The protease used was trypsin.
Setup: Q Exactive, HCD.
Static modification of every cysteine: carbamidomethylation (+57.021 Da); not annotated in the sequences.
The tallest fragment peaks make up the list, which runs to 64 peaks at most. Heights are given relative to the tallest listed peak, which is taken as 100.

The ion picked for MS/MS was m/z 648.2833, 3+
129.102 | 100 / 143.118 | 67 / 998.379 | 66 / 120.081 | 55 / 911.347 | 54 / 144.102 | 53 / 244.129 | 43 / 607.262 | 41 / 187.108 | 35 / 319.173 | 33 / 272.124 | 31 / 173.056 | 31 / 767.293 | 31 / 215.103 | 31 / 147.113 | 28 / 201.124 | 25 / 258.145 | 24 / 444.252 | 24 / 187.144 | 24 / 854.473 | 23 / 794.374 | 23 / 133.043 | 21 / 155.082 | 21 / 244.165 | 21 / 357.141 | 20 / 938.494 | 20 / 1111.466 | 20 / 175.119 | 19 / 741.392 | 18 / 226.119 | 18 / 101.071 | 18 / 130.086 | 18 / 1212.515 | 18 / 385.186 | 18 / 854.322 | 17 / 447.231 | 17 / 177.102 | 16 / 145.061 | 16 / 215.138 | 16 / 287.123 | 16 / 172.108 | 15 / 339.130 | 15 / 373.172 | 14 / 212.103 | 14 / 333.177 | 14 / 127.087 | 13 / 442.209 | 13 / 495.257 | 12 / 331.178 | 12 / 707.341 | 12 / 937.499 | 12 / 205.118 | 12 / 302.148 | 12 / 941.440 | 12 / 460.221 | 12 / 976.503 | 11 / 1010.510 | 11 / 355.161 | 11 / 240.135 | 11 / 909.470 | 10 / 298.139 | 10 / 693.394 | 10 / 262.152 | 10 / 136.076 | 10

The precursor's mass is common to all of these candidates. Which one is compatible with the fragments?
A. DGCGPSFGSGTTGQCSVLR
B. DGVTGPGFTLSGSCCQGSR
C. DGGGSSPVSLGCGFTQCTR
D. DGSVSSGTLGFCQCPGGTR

Result: B, DGVTGPGFTLSGSCCQGSR.

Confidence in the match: firm
Peak labels:
y1 175.119
y2 262.152
y3 319.173
y4 447.231
y5 607.262
y6 767.293
y7 854.322
y8 911.347
y9 998.379
y10 1111.466
y11 1212.515
b2 173.056
b3 272.124
b4 373.172
y3-NH3 302.148
b4-H2O 355.161
a2 145.061
a3 244.129
int GPG 212.103
int GVT-H2O 240.135
int GVT 258.145
imm. Q 101.071
imm. F 120.081
imm. C(cam) 133.043